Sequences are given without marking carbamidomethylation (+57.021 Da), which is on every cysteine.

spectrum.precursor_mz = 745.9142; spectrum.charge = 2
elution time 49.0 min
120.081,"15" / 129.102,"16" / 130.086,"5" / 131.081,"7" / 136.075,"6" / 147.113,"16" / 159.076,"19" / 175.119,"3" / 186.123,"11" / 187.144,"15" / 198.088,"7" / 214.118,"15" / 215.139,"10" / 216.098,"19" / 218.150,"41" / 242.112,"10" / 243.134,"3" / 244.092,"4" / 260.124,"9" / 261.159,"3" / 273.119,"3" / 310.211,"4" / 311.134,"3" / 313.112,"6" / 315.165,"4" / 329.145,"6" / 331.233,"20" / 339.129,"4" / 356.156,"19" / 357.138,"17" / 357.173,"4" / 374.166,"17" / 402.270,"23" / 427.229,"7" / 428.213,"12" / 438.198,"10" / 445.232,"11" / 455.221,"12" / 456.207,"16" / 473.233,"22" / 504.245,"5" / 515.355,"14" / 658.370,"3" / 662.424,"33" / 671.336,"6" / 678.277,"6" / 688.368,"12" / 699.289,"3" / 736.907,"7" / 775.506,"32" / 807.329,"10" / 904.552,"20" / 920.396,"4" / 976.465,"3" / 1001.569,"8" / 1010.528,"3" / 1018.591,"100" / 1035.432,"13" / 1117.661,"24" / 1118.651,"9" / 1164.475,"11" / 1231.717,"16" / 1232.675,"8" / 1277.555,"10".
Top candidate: TGTNVNEIFLAIAK (prob. 0.99)
Modifications: none
Elemental formula: C67H111N17O21
Error: -0.1 ppm
Bond coverage: 12 of 13
From protein: small monomeric GTPase (NEZAVI_LOCUS2597, A0A9P0GXN8)
Species: Nezara viridula
Neutral mass: 1489.814 Da
Order not fixed by the main ion series: T1-G2
Interpreted peaks: 120.081 -> imm F; 129.102 -> y1-H2O+; 130.086 -> y1-NH3+; 131.081 -> a2+; 147.113 -> y1+; 159.076 -> b2+; 186.123 -> int(NV-CO); 198.088 -> int(TN-H2O); 214.118 -> int(NV); 215.139 -> int(EI-CO); 216.098 -> int(TN); 218.150 -> y2+; 242.112 -> b3-H2O+; 243.134 -> int(EI); 244.092 -> int(NE); 260.124 -> b3+; 261.159 -> int(IF); 273.119 -> int(GTN); 315.165 -> int(TNV); 331.233 -> y3+; 356.156 -> b4-H2O+; 357.138 -> b4-NH3+; 374.166 -> b4+; 402.270 -> y4+; 455.221 -> b5-H2O+; 456.207 -> b5-NH3+; 473.233 -> b5+; 504.245 -> int(NEIF); 515.355 -> y5+; 658.370 -> y12-NH3++; 662.424 -> y6+; 699.289 -> b7-NH3+; 736.907 -> prec-H2O++; 775.506 -> y7+; 904.552 -> y8+; 976.465 -> b9+; 1001.569 -> y9-NH3+; 1018.591 -> y9+; 1117.661 -> y10+

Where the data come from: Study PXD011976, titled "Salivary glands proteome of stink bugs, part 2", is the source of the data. Organism(s): Nezara viridula. Sample conditions: material: salivary glands; sex and stage: mature female; extract: soluble protein extract, trypsin digest. For digestion, trypsin was used. The instrument was Q Exactive Plus.